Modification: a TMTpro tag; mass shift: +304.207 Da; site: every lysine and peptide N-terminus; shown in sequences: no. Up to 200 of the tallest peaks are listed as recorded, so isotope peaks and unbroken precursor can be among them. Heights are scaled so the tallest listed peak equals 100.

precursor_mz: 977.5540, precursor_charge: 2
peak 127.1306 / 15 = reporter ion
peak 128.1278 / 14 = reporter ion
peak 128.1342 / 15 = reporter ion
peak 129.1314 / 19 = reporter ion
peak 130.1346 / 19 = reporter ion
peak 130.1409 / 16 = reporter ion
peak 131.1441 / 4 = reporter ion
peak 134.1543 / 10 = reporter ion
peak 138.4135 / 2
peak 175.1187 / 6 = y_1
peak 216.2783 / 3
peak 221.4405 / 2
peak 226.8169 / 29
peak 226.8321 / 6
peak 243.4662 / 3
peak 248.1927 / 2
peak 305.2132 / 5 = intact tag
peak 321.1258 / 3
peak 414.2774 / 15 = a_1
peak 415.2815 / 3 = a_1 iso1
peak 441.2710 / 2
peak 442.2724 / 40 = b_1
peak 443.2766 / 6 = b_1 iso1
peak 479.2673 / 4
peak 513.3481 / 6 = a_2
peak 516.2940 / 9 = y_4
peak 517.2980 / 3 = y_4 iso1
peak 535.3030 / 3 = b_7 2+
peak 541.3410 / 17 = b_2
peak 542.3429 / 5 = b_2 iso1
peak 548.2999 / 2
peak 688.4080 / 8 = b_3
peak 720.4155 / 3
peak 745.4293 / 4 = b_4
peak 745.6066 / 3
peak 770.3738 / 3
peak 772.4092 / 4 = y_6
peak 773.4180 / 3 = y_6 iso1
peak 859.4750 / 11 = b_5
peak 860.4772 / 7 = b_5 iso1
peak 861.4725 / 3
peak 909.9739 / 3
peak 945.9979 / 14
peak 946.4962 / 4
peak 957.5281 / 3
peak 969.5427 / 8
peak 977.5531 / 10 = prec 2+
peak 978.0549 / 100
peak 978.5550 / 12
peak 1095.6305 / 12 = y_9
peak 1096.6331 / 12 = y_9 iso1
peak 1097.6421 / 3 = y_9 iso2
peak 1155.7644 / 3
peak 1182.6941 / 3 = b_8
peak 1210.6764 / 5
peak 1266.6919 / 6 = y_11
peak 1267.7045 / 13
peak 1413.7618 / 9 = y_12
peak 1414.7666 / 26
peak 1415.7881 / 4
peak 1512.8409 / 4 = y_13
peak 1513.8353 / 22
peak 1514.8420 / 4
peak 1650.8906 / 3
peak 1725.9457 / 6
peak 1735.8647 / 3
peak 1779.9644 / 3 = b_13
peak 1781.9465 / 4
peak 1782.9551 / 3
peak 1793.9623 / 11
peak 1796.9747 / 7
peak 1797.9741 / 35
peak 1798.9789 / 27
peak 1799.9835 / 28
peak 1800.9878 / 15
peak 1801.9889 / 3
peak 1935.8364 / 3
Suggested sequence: HVFGNPLIQQPLMR
Certainty: high, 99%
Lower-ranked matches: none close
PTMs: only the fixed ones; Error: -0.4 ppm; Explained intensity: 43%; Bonds covered: 9 of 13; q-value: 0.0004; Precursor neutral mass: 1953.093 Da; Order taken from the database: P6-L7, P11-M13

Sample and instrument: Proteolysis was carried out with trypsin. Analysis was carried out on Orbitrap Fusion Lumos.